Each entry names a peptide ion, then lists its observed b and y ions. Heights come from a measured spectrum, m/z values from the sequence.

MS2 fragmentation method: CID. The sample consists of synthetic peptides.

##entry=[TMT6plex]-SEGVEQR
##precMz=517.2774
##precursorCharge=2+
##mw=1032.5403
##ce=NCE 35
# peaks
{175.119, 0.07} <y1>
{303.178, 0.74} <y2>
{317.202, 0.03} <b1>
{432.220, 0.02} <y3>
{446.245, 0.16} <b2>
{503.266, 0.10} <b3>
{588.310, 0.15} <y5>
{602.335, 0.31} <b4>
{717.353, 0.04} <y6>
{731.377, 1.00} <b5>
{859.436, 0.16} <b6>
$$$$

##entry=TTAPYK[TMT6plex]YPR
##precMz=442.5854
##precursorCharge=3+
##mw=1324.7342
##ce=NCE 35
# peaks
{175.119, 0.20} <y1>
{203.103, 0.10} <b2>
{272.172, 0.03} <y2>
{274.140, 0.07} <b3>
{371.193, 0.04} <b4>
{396.750, 0.08} <y4++>
{478.282, 0.05} <y5++>
{526.808, 1.00} <y6++>
{527.792, 0.17} <b7++>
{534.256, 0.02} <b5>
{562.327, 1.00} <y7++>
{576.319, 0.10} <b8++>
{612.851, 0.10} <y8++>
$$$$

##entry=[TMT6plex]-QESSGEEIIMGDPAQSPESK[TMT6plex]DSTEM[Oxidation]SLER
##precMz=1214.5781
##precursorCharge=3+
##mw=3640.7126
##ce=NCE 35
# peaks
{487.271, 0.03} <b2>
{574.303, 0.02} <b3>
{651.313, 0.01} <y5>
{661.335, 0.02} <b4>
{718.357, 0.01} <b5>
{764.380, 0.03} <y11++>
{847.399, 0.06} <b6>
{877.427, 0.04} <y13++>
{920.943, 0.04} <y14++>
{968.435, 0.10} <y8>
{976.442, 0.12} <b7>
{984.973, 0.01} <y15++>
{1020.491, 0.02} <y16++>
{1069.018, 1.00} <y17++>
{1083.462, 0.02} <y9>
{1089.526, 0.12} <b8>
{1126.531, 0.02} <y18++>
{1155.042, 0.03} <y19++>
{1202.610, 0.03} <b9>
{1277.104, 0.02} <y21++>
{1280.136, 0.01} <b20++>
{1333.651, 0.08} <b10>
{1337.650, 0.17} <b21++>
{1390.672, 0.03} <b11>
{1398.167, 0.02} <y23++>
{1496.211, 0.02} <b24++>
{1505.699, 0.67} <b12>
{1527.752, 0.01} <y11>
{1578.232, 0.03} <y27++>
{1642.753, 0.01} <y28++>
{1734.308, 0.02} <b28++>
{1753.848, 0.02} <y13>
{1801.848, 0.01} <b15>
{1840.880, 0.01} <y14>
$$$$

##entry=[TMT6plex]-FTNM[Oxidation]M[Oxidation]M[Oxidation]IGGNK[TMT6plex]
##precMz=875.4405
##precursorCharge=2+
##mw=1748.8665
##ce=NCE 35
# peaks
{359.226, 0.07} <y5++>
{376.276, 0.34} <y1>
{377.239, 0.41} <b1>
{432.744, 0.03} <y6++>
{478.286, 0.21} <b2>
{490.319, 0.14} <y2>
{547.340, 0.24} <y3>
{592.329, 0.24} <b3>
{604.362, 1.00} <y4>
{687.325, 0.17} <y10++>
{717.446, 0.41} <y5>
{739.365, 0.21} <b4>
{864.481, 0.24} <y6>
{886.400, 0.10} <b5>
{1011.516, 0.14} <y7>
{1033.435, 0.10} <b6>
{1146.520, 0.48} <b7>
{1158.552, 0.07} <y8>
{1203.541, 0.14} <b8>
{1260.562, 0.07} <b9>
{1272.595, 0.17} <y9>
{1373.642, 0.24} <y10>
{1374.605, 0.38} <b10>
$$$$

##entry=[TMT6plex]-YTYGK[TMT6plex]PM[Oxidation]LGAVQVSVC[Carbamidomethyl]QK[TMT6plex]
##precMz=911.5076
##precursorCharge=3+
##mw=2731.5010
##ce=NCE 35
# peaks
{376.276, 0.22} <y1>
{536.316, 0.33} <b5++>
{658.360, 0.11} <b7++>
{664.365, 0.56} <y3>
{714.366, 0.22} <b4>
{743.412, 0.22} <b9++>
{763.433, 0.33} <y4>
{778.931, 0.56} <b10++>
{828.465, 0.56} <b11++>
{831.449, 0.22} <y13++>
{850.465, 1.00} <y5>
{892.495, 0.89} <b12++>
{942.029, 0.44} <b13++>
{949.534, 0.44} <y6>
{985.545, 0.33} <b14++>
{1038.589, 0.11} <y15++>
{1071.624, 0.22} <b5>
{1077.592, 0.44} <y7>
{1170.645, 0.22} <y17++>
{1176.661, 0.22} <y8>
{1179.124, 0.11} <b17++>
{1247.698, 0.11} <y9>
{1304.719, 0.22} <y10>
$$$$

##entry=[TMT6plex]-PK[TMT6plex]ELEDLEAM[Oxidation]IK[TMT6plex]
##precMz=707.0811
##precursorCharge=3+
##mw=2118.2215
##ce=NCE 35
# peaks
{376.276, 0.25} <y1>
{407.265, 0.12} <b3++>
{463.807, 0.08} <b4++>
{489.360, 0.21} <y2>
{528.329, 0.17} <b5++>
{585.842, 1.00} <b6++>
{636.395, 0.12} <y3>
{642.384, 0.42} <b7++>
{684.481, 0.04} <b2>
{742.424, 0.54} <b9++>
{813.523, 0.04} <b3>
{815.942, 0.29} <b10++>
{836.475, 0.08} <y5>
{872.484, 0.12} <b11++>
{949.559, 0.33} <y6>
$$$$

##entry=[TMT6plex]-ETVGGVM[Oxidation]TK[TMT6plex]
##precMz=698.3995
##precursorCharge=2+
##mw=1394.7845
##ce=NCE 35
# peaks
{359.213, 0.55} <b1>
{376.276, 0.71} <y1>
{419.239, 0.04} <y6++>
{460.260, 0.79} <b2>
{468.773, 0.03} <y7++>
{477.323, 0.44} <y2>
{519.297, 0.04} <y8++>
{559.329, 1.00} <b3>
{616.350, 0.45} <b4>
{624.359, 0.61} <y3>
{673.372, 0.37} <b5>
{723.427, 0.09} <y4>
{772.440, 0.68} <b6>
{780.449, 0.23} <y5>
{837.470, 0.99} <y6>
{919.476, 0.21} <b7>
{936.539, 0.25} <y7>
{1020.523, 0.16} <b8>
{1037.586, 0.53} <y8>
$$$$

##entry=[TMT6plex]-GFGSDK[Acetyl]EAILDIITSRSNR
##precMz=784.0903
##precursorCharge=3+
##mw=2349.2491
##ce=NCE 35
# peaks
{289.162, 0.09} <y2>
{360.691, 0.03} <y6++>
{376.194, 0.47} <y3>
{434.260, 0.10} <b2>
{473.775, 1.00} <y8++>
{491.282, 0.07} <b3>
{496.748, 0.46} <b7++>
{531.289, 0.09} <y9++>
{532.295, 0.16} <y4>
{588.809, 0.29} <b9++>
{619.327, 0.32} <y5>
{645.351, 0.08} <b10++>
{679.891, 0.24} <y12++>
{693.341, 0.73} <b5>
{702.864, 0.60} <b11++>
{720.375, 0.15} <y6>
{744.412, 0.04} <y13++>
{759.406, 0.26} <b12++>
{815.948, 0.33} <b13++>
{829.465, 0.56} <y14++>
{863.446, 0.05} <b6>
{886.979, 0.08} <y15++>
{930.495, 0.07} <y16++>
{946.543, 0.30} <y8>
{959.005, 0.25} <y17++>
{988.039, 0.22} <b16++>
{992.489, 0.28} <b7>
{1032.540, 0.04} <y18++>
{1061.570, 0.45} <y9>
{1063.526, 0.54} <b8>
{1287.738, 0.04} <y11>
{1404.721, 0.59} <b11>
{1517.805, 0.03} <b12>
$$$$

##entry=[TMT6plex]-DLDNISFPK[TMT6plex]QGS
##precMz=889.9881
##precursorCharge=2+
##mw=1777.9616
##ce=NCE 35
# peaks
{345.197, 0.16} <b1>
{458.281, 0.06} <b2>
{573.308, 0.71} <b3>
{648.388, 0.05} <y4>
{687.351, 0.31} <b4>
{744.927, 0.22} <b9++>
{745.441, 1.00} <y5>
{800.435, 0.37} <b5>
{808.956, 0.41} <b10++>
{837.467, 0.27} <b11++>
{892.509, 0.01} <y6>
{979.541, 0.44} <y7>
{1034.536, 0.27} <b7>
{1092.625, 0.11} <y8>
{1131.588, 0.01} <b8>
{1206.668, 0.55} <y9>
{1321.695, 0.08} <y10>
{1434.779, 0.08} <y11>
$$$$

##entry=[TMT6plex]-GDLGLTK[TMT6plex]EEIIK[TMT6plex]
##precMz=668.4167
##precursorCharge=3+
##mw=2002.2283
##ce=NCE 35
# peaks
{287.192, 0.03} <b1>
{376.276, 0.27} <y1>
{402.219, 0.52} <b2>
{489.360, 0.30} <y2>
{515.303, 0.06} <b3>
{572.324, 0.25} <b4>
{602.444, 0.28} <y3>
{609.397, 0.15} <y6++>
{636.882, 0.57} <b8++>
{659.921, 0.14} <y7++>
{685.408, 0.09} <b5>
{701.403, 0.51} <b9++>
{716.463, 0.06} <y8++>
{731.486, 0.22} <y4>
{744.974, 0.27} <y9++>
{757.945, 0.32} <b10++>
{786.456, 0.05} <b6>
{801.516, 1.00} <y10++>
{814.487, 0.45} <b11++>
{859.029, 0.09} <y11++>
{860.529, 0.13} <y5>
{1217.787, 0.01} <y6>
{1514.883, 0.02} <b10>
$$$$

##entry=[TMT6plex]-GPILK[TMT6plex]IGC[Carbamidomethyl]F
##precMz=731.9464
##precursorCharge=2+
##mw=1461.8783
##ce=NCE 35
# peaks
{287.192, 0.18} <b1>
{326.117, 0.02} <y2>
{383.138, 0.01} <y3>
{384.244, 0.03} <b2>
{483.786, 0.06} <y6++>
{484.339, 1.00} <b5++>
{496.222, 0.05} <y4>
{497.328, 0.22} <b3>
{540.328, 0.02} <y7++>
{540.881, 0.46} <b6++>
{569.392, 0.39} <b7++>
{588.854, 0.05} <y8++>
{610.413, 0.25} <b4>
{649.407, 0.57} <b8++>
{853.480, 0.36} <y5>
{966.564, 0.23} <y6>
{967.670, 0.18} <b5>
{1079.648, 0.03} <y7>
{1080.755, 0.04} <b6>
{1137.776, 0.04} <b7>
{1176.701, 0.29} <y8>
$$$$

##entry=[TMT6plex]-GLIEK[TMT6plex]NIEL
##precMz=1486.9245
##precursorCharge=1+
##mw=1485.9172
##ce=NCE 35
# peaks
{513.360, 0.04} <b3>
{642.402, 0.10} <b4>
{845.529, 0.19} <y5>
{974.572, 0.13} <y6>
{999.660, 0.30} <b5>
{1087.656, 0.09} <y7>
{1113.703, 0.79} <b6>
{1200.740, 0.06} <y8>
{1226.787, 0.66} <b7>
{1355.830, 1.00} <b8>
$$$$

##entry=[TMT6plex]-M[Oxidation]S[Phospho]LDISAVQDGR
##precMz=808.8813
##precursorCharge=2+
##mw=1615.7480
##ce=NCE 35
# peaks
{232.140, 0.10} <y2>
{323.169, 0.07} <y6++>
{347.167, 0.05} <y3>
{366.685, 0.02} <y7++>
{377.206, 0.27} <b1>
{475.226, 0.14} <y4>
{480.741, 0.08} <y9++>
{544.204, 0.12} <b2>
{574.294, 0.13} <y5>
{620.782, 0.57} <y11++>
{645.331, 0.28} <y6>
{657.288, 0.07} <b3>
{732.363, 0.63} <y7>
{772.315, 1.00} <b4>
{845.448, 0.92} <y8>
{885.399, 0.27} <b5>
{960.474, 0.28} <y9>
{972.431, 0.02} <b6>
{1043.468, 0.05} <b7>
{1073.559, 0.47} <y10>
{1142.537, 0.21} <b8>
{1240.557, 0.22} <y11>
{1270.595, 0.09} <b9>
{1385.622, 0.30} <b10>
{1442.644, 0.14} <b11>
$$$$

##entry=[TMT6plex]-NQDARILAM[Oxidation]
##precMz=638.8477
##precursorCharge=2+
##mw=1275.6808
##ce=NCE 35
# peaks
{237.090, 0.02} <y2>
{344.213, 0.03} <b1>
{350.174, 0.01} <y3>
{407.722, 0.05} <b5++>
{463.258, 0.01} <y4>
{464.264, 0.03} <b6++>
{472.272, 0.02} <b2>
{520.806, 0.08} <b7++>
{556.325, 0.27} <b8++>
{587.299, 1.00} <b3>
{619.360, 0.01} <y5>
{658.336, 0.02} <b4>
{690.397, 0.69} <y6>
{805.424, 0.02} <y7>
{814.437, 0.01} <b5>
{927.521, 0.01} <b6>
{933.482, 0.01} <y8>
{1040.605, 0.02} <b7>
{1111.642, 0.03} <b8>
$$$$